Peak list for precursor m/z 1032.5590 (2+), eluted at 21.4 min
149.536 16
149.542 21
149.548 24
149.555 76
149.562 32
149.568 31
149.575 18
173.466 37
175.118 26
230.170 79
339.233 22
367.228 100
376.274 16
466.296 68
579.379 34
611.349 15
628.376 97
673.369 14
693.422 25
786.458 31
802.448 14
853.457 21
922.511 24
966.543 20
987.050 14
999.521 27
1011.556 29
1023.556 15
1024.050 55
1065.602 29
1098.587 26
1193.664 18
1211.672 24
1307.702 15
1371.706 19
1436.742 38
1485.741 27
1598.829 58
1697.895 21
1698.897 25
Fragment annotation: 175.118 y1 +R | 628.376 y6 | 999.521 y9 +QNE | 1098.587 y10 +V | 1211.672 y11 +L | 1371.706 y12 +C(+57.02) | 1485.741 y13 +N | 1598.829 y14 +L | 1697.895 y15 +V | 367.228 b1 +(+229.16)-H | 466.296 b2 +V | 579.379 b3 +L | 693.422 b4 +N | 853.457 b5 +C(+57.02) | 966.543 b6 +L | 1065.602 b7 +V | 1193.664 b8 +Q | 1307.702 b9 +N | 1436.742 b10 +E | 611.349 y6-NH3 | 339.233 a1 | 1023.556 precursor-H2O²⁺ | 1024.050 precursor-NH3²⁺ | 230.170 intact tag | 1698.897 y15 iso1
ID: (+229.16)-HVLNC(+57.02)LVQNEPGVLSR (confidence 0.99)
Modifications: a TMT 6/10/11-plex tag on the N-terminus and carbamidomethylation on C5 | Calculated monoisotopic mass: 2063.1149 Da | Error: -5.5 ppm | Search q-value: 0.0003 | Taxon: Chaetomium thermophilum | Neutral mass: 2063.103 Da

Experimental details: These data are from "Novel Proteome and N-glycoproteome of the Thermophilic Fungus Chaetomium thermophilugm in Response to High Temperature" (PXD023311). The sample originates from Thermochaetoides thermophila. Recorded for this sample: strain: CGMCC 3.17990; material: mycelium; medium: CCM medium; time: 3 days growth; temperature: 30, 50 and 55 °C mixed in one TMT set; fraction: 1. Enzyme: trypsin. Instrument: Q Exactive Plus (fragmentation by HCD).